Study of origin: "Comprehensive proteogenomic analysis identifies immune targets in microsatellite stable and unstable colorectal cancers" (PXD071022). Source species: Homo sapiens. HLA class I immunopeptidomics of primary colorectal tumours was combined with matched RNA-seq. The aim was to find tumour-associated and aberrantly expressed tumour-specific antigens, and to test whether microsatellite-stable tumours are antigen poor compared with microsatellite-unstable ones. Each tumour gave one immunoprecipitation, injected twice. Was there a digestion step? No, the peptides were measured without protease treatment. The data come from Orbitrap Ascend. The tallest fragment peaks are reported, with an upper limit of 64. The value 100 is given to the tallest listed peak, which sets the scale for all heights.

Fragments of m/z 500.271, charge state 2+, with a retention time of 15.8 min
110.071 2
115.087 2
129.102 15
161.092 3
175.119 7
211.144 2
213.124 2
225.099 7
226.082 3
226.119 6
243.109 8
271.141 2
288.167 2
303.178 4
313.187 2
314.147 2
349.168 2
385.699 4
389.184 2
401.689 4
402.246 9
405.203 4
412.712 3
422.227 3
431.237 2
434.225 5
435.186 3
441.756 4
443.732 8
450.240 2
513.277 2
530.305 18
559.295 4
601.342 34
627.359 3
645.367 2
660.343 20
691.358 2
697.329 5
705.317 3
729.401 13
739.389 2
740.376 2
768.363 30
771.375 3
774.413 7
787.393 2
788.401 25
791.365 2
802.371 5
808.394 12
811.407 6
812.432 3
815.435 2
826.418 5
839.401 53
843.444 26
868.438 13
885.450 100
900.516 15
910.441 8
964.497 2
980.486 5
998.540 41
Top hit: GVNQAQVQR
Estimated confidence: firm, 99%
Other candidates: -
Mods: none
Formula: C40H70N16O14
Calculated monoisotopic mass: 998.5257 Da
Share of listed intensity explained: 25%
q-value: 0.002
Measured neutral mass: 998.527 Da
Residues whose order the peaks leave open: G1-V2
Interpreted peaks:
110.071 2 ?
115.087 2 ?
129.102 15 a2+
161.092 3 ?
175.119 7 y1+
211.144 2 ?
213.124 2 ?
225.099 7 ?
226.082 3 ?
226.119 6 ?
243.109 8 ?
271.141 2 b3+
288.167 2 ?
303.178 4 y2+
313.187 2 ?
314.147 2 int NQA
349.168 2 ?
385.699 4 ?
389.184 2 ?
401.689 4 ?
402.246 9 y3+
405.203 4 ?
412.712 3 ?
422.227 3 y7++
431.237 2 ?
434.225 5 ?
435.186 3 ?
441.756 4 ?
443.732 8 ?
450.240 2 ?
513.277 2 y4-NH3+
530.305 18 y4+
559.295 4 ?
601.342 34 y5+
627.359 3 ?
645.367 2 ?
660.343 20 ?
691.358 2 ?
697.329 5 ?
705.317 3 ?
729.401 13 y6+
739.389 2 ?
740.376 2 ?
768.363 30 ?
771.375 3 ?
774.413 7 ?
787.393 2 ?
788.401 25 ?
791.365 2 ?
802.371 5 ?
808.394 12 b8-NH3+
811.407 6 ?
812.432 3 ?
815.435 2 ?
826.418 5 y7-NH3+
839.401 53 ?
843.444 26 y7+
868.438 13 ?
885.450 100 ?
900.516 15 ?
910.441 8 ?
964.497 2 ?
980.486 5 ?
998.540 41 ?